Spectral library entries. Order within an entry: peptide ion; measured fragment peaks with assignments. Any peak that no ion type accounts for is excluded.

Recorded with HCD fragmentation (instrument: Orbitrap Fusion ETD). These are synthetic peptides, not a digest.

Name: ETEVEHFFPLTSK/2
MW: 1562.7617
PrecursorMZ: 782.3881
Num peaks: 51
102.05 89 a1
110.07 54 immonium H
120.08 35 immonium F
129.10 171 y1-H2O
130.09 49 y1-NH3
147.11 160 y1
203.10 52 a2
211.14 39 internal-PL
213.09 105 b2-H2O
216.13 82 y2-H2O
229.12 41 internal-EV
231.10 50 b2
234.14 367 y2
267.11 35 internal-EH
294.18 33 internal-PLT-H2O
312.19 49 internal-PLT
335.19 327 y3
342.13 261 b3-H2O
360.14 191 b3
414.18 35 internal-EHF
441.19 41 b4-H2O
448.27 36 y4
459.21 42 b4
488.76 150 y8 2+
527.32 140 y5-H2O
544.28 37 y9-H2O 2+
545.33 760 y5
553.28 92 y9 2+
588.24 31 b5
602.82 157 y10 2+
658.34 58 y11-H2O 2+
667.34 156 y11 2+
692.40 322 y6
697.31 36 a6
707.30 47 b6-H2O
717.86 153 y12 2+
725.31 181 b6
773.38 999 precursor-H2O 2+
839.47 332 y7
854.37 135 b7-H2O
872.38 298 b7
976.52 407 y8
1001.43 223 b8-H2O
1019.44 378 b8
1087.57 30 y9-H2O
1105.56 318 y9
1204.62 132 y10
1211.58 44 b10-H2O
1229.58 119 b10
1312.63 44 b11-H2O
1333.66 44 y11
Probability: 99%

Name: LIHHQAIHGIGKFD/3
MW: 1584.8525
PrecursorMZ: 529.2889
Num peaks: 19
110.07 282 immonium H
120.08 184 immonium F
186.12 75 internal-GK
199.18 179 a2
200.10 36 internal-QA
281.11 70 y2
350.70 41 b6 2+
364.23 168 b3
387.20 200 y7 2+
453.90 999 y12 3+
504.28 49 b9 2+
543.29 49 y10 2+
611.82 380 y11 2+
636.34 79 y6
653.37 72 b12 2+
680.35 302 y12 2+
700.39 59 b6
773.39 127 y7
813.47 68 b7
Probability: 99%

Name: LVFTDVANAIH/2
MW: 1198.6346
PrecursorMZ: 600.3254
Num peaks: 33
110.07 50 immonium H
120.08 304 immonium F
156.08 287 y1
185.16 999 a2
213.16 553 b2
219.15 30 internal-VF-CO
221.13 138 internal-FT-CO
231.11 30 internal-FT-H2O
247.14 35 internal-VF
249.12 138 internal-FT
257.12 47 internal-ANA
269.16 98 y2
340.20 70 y3
346.14 53 internal-FTD-H2O
356.19 37 internal-VANA
360.23 56 b3
364.15 105 internal-FTD
370.21 15 internal-ANAI
454.24 105 y4
461.27 27 b4
463.22 44 internal-VFTD
485.24 133 y9-H2O 2+
494.25 69 y9 2+
525.28 299 y5
534.77 35 y10-H2O 2+
576.31 34 b5
624.35 204 y6
739.37 407 y7
840.42 412 y8
969.48 78 y9-H2O
970.47 62 y9-NH3
987.49 725 y9
1086.56 34 y10
Probability: 99%